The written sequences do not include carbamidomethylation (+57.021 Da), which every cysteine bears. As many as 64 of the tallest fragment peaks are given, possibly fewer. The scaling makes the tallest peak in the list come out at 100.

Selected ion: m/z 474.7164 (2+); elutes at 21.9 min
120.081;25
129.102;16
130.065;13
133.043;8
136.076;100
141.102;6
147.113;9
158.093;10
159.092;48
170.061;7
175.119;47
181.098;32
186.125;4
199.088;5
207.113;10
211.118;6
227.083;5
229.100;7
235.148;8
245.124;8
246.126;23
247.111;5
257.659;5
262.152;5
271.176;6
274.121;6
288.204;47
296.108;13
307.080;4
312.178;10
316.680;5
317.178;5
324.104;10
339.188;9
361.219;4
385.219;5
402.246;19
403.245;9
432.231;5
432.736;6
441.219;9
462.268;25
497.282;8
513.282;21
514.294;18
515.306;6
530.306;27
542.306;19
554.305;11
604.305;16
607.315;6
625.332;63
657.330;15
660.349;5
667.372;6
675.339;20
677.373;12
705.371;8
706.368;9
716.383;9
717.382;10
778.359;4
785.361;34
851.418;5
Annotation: 175.119 [y1 +R]; 262.152 [y2 +S]; 361.219 [y3 +V]; 462.268 [y4 +T]; 625.332 [y5 +Y]; 785.361 [y6 +C]; 324.104 [b2 +YC]; 158.093 [y1-17]; 245.124 [y2-17]; 607.315 [y5-18]; 296.108 [a2]; 133.043 [imm(C(cam))]; 136.076 [imm(Y)]
Possible sequences:
#1 YCYTVSR (confidence 99%)
Backbone bonds with an ion: 6 of 6
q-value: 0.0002
Species: Mus musculus
Observed mass: 947.418 Da

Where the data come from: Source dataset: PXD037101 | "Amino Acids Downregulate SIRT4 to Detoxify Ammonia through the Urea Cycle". The biological source of the sample is Mus musculus. Sample details: material: liver; extract: carbamyl-lysine peptide immunoenrichment. The sample was digested using trypsin. Instrument: Orbitrap Fusion Lumos; fragmentation: HCD.